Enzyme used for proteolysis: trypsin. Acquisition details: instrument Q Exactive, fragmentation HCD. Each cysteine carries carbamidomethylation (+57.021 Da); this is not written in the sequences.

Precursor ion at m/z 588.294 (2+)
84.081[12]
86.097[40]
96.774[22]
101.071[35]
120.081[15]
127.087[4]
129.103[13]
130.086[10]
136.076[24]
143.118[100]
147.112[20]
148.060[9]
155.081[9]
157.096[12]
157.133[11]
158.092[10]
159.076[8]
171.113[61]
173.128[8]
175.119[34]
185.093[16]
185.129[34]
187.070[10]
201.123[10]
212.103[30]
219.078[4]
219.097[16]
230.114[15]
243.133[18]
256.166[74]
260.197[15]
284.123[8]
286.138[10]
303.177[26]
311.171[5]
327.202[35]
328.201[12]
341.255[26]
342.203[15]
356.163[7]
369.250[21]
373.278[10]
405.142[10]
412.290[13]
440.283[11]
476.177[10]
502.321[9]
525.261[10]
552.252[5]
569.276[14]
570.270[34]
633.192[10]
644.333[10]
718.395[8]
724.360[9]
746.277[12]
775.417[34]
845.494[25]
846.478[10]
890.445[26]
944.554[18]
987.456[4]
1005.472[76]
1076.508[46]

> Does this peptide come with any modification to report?
No modification to report.

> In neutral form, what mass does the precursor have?
1174.573 Da, found by subtracting 1.00728 from the m/z and multiplying the difference by 2.

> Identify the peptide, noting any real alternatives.
VADDGSEELLK
Est. probability: 0.99

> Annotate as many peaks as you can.
84.081 imm K-NH3
86.097 imm L/I
129.103 y_1-H2O
130.086 y_1-NH3
143.118 a_2
147.112 y_1
171.113 b_2
260.197 y_2
286.138 b_3
373.278 y_3
502.321 y_4
718.395 y_6
775.417 y_7
890.445 y_8
987.456 y_9-H2O
1005.472 y_9
1076.508 y_10